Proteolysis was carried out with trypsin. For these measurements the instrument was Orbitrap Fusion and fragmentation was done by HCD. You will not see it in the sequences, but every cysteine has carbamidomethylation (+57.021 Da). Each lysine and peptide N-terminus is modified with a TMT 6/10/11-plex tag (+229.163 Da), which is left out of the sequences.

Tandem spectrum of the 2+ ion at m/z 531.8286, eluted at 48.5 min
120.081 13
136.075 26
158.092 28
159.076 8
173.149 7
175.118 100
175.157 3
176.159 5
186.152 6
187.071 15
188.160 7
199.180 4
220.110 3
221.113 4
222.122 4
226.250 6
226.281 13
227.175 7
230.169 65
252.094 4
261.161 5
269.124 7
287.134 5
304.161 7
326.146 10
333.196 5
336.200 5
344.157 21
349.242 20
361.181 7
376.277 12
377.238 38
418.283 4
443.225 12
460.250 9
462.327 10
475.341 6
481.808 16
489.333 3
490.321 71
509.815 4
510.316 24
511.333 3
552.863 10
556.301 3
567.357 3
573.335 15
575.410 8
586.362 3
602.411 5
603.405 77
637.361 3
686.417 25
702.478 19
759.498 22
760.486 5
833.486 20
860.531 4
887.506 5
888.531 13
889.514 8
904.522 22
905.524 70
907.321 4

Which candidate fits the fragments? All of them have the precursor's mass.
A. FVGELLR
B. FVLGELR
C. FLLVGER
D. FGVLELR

C

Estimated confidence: secure
Peak assignments:
| m/z | ion |
|---|---|
| 175.118 | y1 |
| 304.161 | y2 |
| 361.181 | y3 |
| 460.250 | y4 |
| 573.335 | y5 |
| 686.417 | y6 |
| 377.238 | b1 |
| 490.321 | b2 |
| 603.405 | b3 |
| 702.478 | b4 |
| 759.498 | b5 |
| 888.531 | b6 |
| 158.092 | y1-NH3 |
| 287.134 | y2-NH3 |
| 344.157 | y3-NH3 |
| 443.225 | y4-NH3 |
| 349.242 | a1 |
| 462.327 | a2 |
| 575.410 | a3 |
| 159.076 | internal GE-CO |
| 187.071 | internal GE |
| 199.180 | internal LL-CO |
| 227.175 | internal LL |
| 120.081 | immonium F |
| 230.169 | tag ion |